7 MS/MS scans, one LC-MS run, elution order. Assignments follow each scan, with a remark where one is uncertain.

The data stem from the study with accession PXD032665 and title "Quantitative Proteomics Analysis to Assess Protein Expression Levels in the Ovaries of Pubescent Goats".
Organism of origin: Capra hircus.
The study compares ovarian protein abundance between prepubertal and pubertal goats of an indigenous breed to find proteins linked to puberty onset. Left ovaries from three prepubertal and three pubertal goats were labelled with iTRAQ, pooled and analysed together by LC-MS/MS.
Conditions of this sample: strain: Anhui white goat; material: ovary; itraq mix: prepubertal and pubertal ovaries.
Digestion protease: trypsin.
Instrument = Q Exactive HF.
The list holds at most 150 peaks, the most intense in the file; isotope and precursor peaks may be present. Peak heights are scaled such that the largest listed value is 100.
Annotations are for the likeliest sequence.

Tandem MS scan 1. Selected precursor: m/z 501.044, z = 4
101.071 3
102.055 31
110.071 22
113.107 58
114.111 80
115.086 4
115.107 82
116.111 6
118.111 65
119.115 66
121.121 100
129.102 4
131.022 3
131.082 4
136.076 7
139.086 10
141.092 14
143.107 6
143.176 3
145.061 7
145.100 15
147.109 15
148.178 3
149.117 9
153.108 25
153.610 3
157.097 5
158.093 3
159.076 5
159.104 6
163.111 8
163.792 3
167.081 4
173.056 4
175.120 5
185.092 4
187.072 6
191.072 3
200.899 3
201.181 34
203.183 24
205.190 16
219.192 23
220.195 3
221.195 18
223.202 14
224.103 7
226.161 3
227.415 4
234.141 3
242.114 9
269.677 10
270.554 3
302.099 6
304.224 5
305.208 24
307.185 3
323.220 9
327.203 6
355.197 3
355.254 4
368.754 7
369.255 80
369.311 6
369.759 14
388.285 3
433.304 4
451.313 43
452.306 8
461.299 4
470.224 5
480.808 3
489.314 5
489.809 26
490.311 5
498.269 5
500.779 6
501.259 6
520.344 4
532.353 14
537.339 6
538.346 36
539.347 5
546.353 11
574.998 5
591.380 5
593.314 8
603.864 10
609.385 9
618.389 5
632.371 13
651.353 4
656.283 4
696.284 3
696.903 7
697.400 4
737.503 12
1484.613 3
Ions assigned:
102.06 imm(E)
113.11 tag reporter
114.11 tag reporter
115.11 tag reporter
116.11 tag reporter
118.11 tag reporter
119.12 tag reporter
121.12 tag reporter
224.10 int PSG-18
226.16 y_1^2
242.11 int PSG
269.68 y_2^2
302.10 int N[+0.9840]GE
305.21 tag ion
355.20 int PSGL
369.26 b_1^2
369.76 b_1^2+i
433.30 y_1-18
451.31 y_1
461.30 b_3^2
470.22 int PSGLN[+0.9840]
480.81 b_4-18^2
489.81 b_4^2
490.31 b_4^2+i
520.34 y_2-18
537.34 b_5-18^2
538.35 y_2
539.35 y_2+i
546.35 b_5^2
591.38 y_3-18
603.86 b_6^2
609.39 y_3
632.37 b_7^2
696.90 b_8^2
697.40 b_8^2+i
737.50 b_1
Rank 1: [+304.2054]-K[+304.2054]PSGLN[+0.9840]GEASK[+304.2054] - highly likely
Calculated monoisotopic mass: 2000.1670 Da; Species: Capra hircus; Precursor neutral mass: 2000.147 Da

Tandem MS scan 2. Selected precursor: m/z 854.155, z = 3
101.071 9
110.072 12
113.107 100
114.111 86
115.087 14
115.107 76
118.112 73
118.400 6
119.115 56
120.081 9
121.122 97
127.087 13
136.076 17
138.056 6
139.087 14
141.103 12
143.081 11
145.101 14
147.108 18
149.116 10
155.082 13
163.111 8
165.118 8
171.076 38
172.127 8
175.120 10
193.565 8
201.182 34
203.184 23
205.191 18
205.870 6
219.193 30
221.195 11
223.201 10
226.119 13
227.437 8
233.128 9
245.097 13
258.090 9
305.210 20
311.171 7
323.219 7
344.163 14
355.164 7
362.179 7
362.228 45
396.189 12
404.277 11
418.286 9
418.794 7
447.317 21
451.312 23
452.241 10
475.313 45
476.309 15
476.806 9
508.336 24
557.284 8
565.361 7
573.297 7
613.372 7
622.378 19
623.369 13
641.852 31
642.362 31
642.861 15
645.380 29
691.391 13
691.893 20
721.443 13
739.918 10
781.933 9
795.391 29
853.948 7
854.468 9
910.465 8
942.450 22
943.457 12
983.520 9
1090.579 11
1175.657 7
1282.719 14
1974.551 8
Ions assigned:
113.11 tag reporter
114.11 tag reporter
115.11 tag reporter
118.11 tag reporter
119.12 tag reporter
121.12 tag reporter
305.21 tag ion
404.28 b_1
418.79 b_2^2
451.31 y_1
476.31 b_3^2
565.36 y_2
622.38 y_3
641.85 b_6^2
691.39 b_7^2
691.89 b_7^2+i
721.44 y_4
739.92 b_8^2
1282.72 b_6
Rank 1: [+304.2054]-VK[+304.2054]DSEDVPM[+15.9949]VLVGNK[+304.2054] via the M+2 peak - almost certain
Calculated monoisotopic mass: 2557.4554 Da; Species: Capra hircus; Precursor neutral mass: 2559.443 Da (M+2 peak)

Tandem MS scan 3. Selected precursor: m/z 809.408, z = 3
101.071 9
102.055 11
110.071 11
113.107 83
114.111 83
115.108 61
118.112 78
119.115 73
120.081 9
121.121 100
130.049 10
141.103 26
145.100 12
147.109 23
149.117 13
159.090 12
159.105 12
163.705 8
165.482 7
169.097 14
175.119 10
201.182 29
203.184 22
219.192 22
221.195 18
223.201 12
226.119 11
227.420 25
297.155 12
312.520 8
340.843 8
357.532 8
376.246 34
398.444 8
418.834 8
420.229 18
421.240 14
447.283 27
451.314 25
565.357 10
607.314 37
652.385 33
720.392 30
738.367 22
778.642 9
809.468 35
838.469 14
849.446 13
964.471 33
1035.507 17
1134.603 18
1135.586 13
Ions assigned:
101.07 imm(Q)
102.06 imm(E)
113.11 tag reporter
114.11 tag reporter
115.11 tag reporter
118.11 tag reporter
119.12 tag reporter
121.12 tag reporter
141.10 int PA-28
159.09 imm(W)
169.10 int PA
226.12 int PAG
297.16 int PAGA
376.25 b_1
447.28 b_2
451.31 y_1
565.36 y_2
607.31 b_3
652.39 y_3
720.39 b_4
838.47 y_4
849.45 b_5
964.47 b_6
1035.51 b_7
1134.60 y_8
Rank 1: [+304.2054]-AAC[+57.0215]LEN[+0.9840]AQEPAGAWSNK[+304.2054] - highly likely
Calculated monoisotopic mass: 2425.2157 Da; Precursor neutral mass: 2425.202 Da

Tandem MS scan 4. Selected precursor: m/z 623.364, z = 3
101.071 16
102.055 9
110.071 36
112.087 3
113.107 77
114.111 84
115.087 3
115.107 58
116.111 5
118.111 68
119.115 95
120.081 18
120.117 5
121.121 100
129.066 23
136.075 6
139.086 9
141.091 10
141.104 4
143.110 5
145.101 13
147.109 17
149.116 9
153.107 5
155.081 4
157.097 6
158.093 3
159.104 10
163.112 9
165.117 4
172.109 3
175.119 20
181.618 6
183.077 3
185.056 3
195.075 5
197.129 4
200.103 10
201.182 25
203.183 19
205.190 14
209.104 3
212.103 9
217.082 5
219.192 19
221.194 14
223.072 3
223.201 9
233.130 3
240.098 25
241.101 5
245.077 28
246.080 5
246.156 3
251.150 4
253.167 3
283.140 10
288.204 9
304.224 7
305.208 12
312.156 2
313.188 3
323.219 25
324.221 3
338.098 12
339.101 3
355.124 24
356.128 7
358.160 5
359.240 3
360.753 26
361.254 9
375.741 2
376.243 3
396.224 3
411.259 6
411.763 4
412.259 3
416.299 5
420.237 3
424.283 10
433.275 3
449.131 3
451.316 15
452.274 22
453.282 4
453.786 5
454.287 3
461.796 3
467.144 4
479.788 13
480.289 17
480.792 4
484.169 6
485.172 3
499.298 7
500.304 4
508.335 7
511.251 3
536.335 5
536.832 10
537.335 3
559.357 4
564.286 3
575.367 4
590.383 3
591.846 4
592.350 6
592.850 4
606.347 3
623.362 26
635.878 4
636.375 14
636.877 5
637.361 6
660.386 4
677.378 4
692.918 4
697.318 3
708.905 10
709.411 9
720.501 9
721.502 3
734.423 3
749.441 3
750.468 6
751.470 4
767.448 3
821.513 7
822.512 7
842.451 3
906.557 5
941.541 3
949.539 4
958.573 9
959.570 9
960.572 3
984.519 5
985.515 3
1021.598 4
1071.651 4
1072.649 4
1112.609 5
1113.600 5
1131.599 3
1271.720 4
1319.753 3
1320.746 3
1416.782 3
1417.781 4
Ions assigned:
101.07 imm(Q)
112.09 imm(R-17)
113.11 tag reporter
114.11 tag reporter
115.11 tag reporter
116.11 tag reporter
118.11 tag reporter
119.12 tag reporter
120.12 tag reporter
121.12 tag reporter
360.75 y_3^2
361.25 y_3^2+i
424.28 a_1
451.32 y_1
452.27 b_1
453.79 y_5^2
454.29 y_5^2+i
590.38 y_2-17
606.35 b_3
623.36 precursor^3
660.39 y_9^2
708.91 y_10^2
709.41 y_10^2+i
720.50 y_3
721.50 y_3+i
734.42 b_4
906.56 y_5
1021.60 y_6
1319.75 y_9
1320.75 y_9+i
1416.78 y_10
1417.78 b_10
Rank 1: [+304.2054]-FPGQLN[+0.9840]ADLRK[+304.2054] - about even
Precursor neutral mass: 1867.070 Da

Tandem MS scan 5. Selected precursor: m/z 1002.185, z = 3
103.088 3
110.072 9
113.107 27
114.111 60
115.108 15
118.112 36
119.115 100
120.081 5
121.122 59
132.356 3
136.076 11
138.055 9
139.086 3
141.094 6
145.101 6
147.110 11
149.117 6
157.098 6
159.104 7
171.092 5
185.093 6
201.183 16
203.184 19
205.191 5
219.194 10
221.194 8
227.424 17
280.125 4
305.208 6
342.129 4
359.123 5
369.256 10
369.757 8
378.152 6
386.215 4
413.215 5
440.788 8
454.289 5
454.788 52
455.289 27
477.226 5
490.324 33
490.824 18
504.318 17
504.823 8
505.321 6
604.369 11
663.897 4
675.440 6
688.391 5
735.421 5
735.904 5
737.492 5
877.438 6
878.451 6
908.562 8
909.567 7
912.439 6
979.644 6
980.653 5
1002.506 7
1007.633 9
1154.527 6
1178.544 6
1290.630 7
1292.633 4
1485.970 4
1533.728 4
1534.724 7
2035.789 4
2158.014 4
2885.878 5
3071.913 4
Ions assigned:
113.11 tag reporter
114.11 tag reporter
115.11 tag reporter
118.11 tag reporter
119.12 tag reporter
121.12 tag reporter
136.08 imm(Y)
305.21 tag ion
369.26 b_1^2
369.76 b_1^2+i
454.79 b_3^2
455.29 b_3^2+i
477.23 y_4-18
504.32 b_4^2
504.82 b_4^2+i
505.32 b_4^2+2i
737.49 b_1
877.44 y_7
908.56 b_3
909.57 b_3+i
979.64 a_4
980.65 a_4+i
1007.63 b_4
1290.63 y_11
1533.73 y_13
1534.72 y_13+i
Rank 1: [+304.2054]-K[+304.2054]GNVPSYNQDLGQDRPEDFTI via the M+3 peak - more likely than not; else [+304.2054]-K[+304.2054]GNVPSYN[+0.9840]QDLGQDRPEDFTI via the M+2 peak - less likely
Species: Capra hircus; Precursor neutral mass: 3003.533 Da (M+3 peak)

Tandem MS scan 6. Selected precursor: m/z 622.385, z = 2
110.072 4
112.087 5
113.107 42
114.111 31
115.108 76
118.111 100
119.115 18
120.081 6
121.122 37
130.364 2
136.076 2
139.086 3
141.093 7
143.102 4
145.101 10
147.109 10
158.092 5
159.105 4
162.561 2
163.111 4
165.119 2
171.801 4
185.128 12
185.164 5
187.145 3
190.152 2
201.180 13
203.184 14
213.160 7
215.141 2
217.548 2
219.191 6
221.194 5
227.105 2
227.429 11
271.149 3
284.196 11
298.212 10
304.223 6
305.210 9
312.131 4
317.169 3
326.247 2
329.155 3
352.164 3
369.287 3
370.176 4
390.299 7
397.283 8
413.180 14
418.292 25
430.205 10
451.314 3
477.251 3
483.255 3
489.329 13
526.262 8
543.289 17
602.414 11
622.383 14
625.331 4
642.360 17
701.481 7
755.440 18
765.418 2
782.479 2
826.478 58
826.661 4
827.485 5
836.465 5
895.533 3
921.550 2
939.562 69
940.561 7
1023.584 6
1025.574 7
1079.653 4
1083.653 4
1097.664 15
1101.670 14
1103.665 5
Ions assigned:
112.09 imm(R-17)
113.11 tag reporter
114.11 tag reporter
115.11 tag reporter
118.11 tag reporter
119.12 tag reporter
121.12 tag reporter
158.09 y_1-17
284.20 int ALV
305.21 tag ion
312.13 y_3-17
329.16 y_3
390.30 a_1
397.28 int ALVI
413.18 y_4-17
418.29 b_1
430.21 y_4
489.33 b_2
526.26 y_5-17
543.29 y_5
602.41 b_3
622.38 precursor^2
625.33 y_6-17
642.36 y_6
701.48 b_4
755.44 y_7
826.48 y_8
827.49 y_8+i
Rank 1: [+304.2054]-IALVITD[-18.0106]GR - more likely than not
Precursor neutral mass: 1242.755 Da

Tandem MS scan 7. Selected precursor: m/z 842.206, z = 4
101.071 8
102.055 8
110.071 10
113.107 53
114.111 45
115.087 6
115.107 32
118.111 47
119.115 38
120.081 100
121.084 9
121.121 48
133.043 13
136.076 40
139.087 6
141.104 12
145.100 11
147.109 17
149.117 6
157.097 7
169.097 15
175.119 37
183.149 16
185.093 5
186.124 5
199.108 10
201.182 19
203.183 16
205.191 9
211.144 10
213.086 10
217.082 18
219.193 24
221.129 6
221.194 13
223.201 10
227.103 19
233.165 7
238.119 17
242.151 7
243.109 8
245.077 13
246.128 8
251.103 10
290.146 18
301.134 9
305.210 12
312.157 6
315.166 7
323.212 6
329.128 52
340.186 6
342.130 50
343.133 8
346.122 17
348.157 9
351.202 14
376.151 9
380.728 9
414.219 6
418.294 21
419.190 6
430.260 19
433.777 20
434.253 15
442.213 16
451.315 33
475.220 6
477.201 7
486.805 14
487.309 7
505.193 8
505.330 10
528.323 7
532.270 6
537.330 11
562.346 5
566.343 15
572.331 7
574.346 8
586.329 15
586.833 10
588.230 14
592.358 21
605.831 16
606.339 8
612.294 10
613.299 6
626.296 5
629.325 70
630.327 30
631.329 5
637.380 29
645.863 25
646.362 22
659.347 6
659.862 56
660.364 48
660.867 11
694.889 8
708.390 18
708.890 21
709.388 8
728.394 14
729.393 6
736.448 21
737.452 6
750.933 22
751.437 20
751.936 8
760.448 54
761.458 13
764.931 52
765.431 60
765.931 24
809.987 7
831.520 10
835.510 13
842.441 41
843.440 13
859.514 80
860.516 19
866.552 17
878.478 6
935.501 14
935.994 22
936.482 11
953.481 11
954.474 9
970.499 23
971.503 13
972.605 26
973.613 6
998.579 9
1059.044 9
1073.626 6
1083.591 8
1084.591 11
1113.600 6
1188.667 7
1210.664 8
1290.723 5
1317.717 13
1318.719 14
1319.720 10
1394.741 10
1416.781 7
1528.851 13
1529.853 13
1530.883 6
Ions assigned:
102.06 imm(E)
113.11 tag reporter
114.11 tag reporter
115.11 tag reporter
118.11 tag reporter
119.12 tag reporter
121.12 tag reporter
133.04 imm(C(cam))
136.08 imm(Y)
305.21 tag ion
329.13 int PAC[+57.0215]
346.12 int TDE
376.15 int PN[+0.9840]Y
418.29 b_1
442.21 int IPAC[+57.0215]
451.32 y_1
475.22 int PN[+0.9840]YV
505.33 b_2
566.34 y_2
574.35 b_3-18
592.36 b_3
605.83 y_8^2
626.30 int PAC[+57.0215]LPS
637.38 y_3
736.45 y_4
737.45 y_4+i
760.45 b_5
831.52 a_6
835.51 y_5
859.51 b_6
860.52 b_6+i
972.61 b_7
973.61 b_7+i
998.58 y_6
1113.60 y_7
1188.67 b_9
1210.66 y_8
1317.72 b_10
1318.72 b_10+i
1319.72 b_10+2i
1394.74 y_10
1416.78 b_11
Rank 1: [+304.2054]-LSSPAVITDEVIPAC[+57.0215]LPSPN[+0.9840]YVVADK[+304.2054] via the M+1 peak - highly likely
Calculated monoisotopic mass: 3363.8097 Da; Species: Capra hircus; Precursor neutral mass: 3364.795 Da (M+1 peak)